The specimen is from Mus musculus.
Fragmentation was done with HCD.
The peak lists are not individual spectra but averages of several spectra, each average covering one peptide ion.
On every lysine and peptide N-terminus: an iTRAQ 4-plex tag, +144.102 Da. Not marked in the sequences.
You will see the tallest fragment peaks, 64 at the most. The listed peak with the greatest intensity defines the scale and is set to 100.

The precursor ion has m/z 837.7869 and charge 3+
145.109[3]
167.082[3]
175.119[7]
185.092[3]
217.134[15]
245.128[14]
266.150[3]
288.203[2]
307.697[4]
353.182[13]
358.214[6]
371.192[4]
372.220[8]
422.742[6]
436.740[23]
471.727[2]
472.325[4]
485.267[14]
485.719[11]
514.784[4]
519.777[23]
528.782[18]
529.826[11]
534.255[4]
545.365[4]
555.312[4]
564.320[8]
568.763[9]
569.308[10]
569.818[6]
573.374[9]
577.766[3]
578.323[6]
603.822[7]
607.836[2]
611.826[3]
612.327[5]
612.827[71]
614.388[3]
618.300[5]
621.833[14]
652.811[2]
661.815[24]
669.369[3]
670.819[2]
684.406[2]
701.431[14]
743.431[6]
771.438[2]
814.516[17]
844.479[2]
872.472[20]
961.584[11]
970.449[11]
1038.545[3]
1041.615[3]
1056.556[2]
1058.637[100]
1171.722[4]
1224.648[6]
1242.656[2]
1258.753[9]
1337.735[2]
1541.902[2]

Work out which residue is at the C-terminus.
It is arginine (R).

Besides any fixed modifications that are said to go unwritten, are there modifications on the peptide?
Yes. Modification list: phosphorylation on S3.

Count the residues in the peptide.
Residues: 19.

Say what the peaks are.
175.119 -> y1, 288.203 -> y2, 472.325 -> y4, 573.374 -> y5, 701.431 -> y6, 814.516 -> y7, 961.584 -> y8, 1058.637 -> y9, 529.826 -> y9(2+), 1171.722 -> y10, 1258.753 -> y11, 1541.902 -> y14, 545.365 -> b2, 970.449 -> b5, 534.255 -> b6(2+), 577.766 -> b7(2+), 670.819 -> b9(2+), 684.406 -> y6-NH3, 1041.615 -> y9-NH3, 614.388 -> b3-H3PO4, 307.697 -> b3-H3PO4(2+), 743.431 -> b4-H3PO4, 372.220 -> b4-H3PO4(2+), 872.472 -> b5-H3PO4, 436.740 -> b5-H3PO4(2+), 485.267 -> b6-H3PO4(2+), 1056.556 -> b7-H3PO4, 528.782 -> b7-H3PO4(2+), 568.763 -> b7-H2O(2+), 578.323 -> b8-H3PO4(2+), 618.300 -> b8-H2O(2+), 1242.656 -> b9-H3PO4, 621.833 -> b9-H3PO4(2+), 661.815 -> b9-H2O(2+), 167.082 -> internal PS-H2O, 185.092 -> internal PS, 217.134 -> internal PF-CO, 245.128 -> internal PF, 358.214 -> internal LPF, 371.192 -> internal PSVS, 145.109 -> tag ion

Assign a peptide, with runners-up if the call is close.
  QKS(+79.97)EEPSVSLPFLQTALLR - near certain

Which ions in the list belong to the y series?
y1, y2, y4, y5, y6, y7, y8, y9, y10, y11 and y14.

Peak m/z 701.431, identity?
The ion observed at m/z 701.431 is y6. It represents the last 6 residues (QTALLR), charge 1+.

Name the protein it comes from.
Centrosomal protein of 170 kDa (Cep170, Q6A065), residues 441 to 459.